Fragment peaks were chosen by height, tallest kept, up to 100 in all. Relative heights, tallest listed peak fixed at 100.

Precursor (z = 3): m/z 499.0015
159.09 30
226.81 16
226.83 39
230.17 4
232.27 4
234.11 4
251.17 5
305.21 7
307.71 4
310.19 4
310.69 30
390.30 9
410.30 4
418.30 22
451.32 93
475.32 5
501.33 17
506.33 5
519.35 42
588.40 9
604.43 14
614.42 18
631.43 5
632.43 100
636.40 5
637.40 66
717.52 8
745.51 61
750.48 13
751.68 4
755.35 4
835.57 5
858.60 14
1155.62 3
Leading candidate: [TMTpro]-ITLLLWK[TMTpro] (prob. 0.99)
Share of listed intensity explained: 81%; Bond coverage: 6 of 6; Protein: Probable O-linked GlcNAc transferase (Bd3840, Q6MGT2); Protein positions: 159-165; Taxon: Bdellovibrio bacteriovorus; Neutral mass: 1493.983 Da; Order taken from the database: none
Identified fragments:
mz,ion
159.09,Imm-W
305.21,whole tag
310.69,y2-NH3++
390.30,a1
418.30,b1
451.32,y1
501.33,b2-H2O
519.35,b2
604.43,a3
614.42,b3-H2O
632.43,b3
637.40,y2
717.52,a4
745.51,b4
750.48,y3
858.60,b5

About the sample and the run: Species sampled: Bdellovibrio bacteriovorus HD100. Conditions of this sample: strain: HD100 and K-12 MG1655; material: cell pellet; genotype: wild type; medium: Ca/HEPES buffer. Protease: trypsin. Spectra were acquired on Orbitrap Fusion Lumos.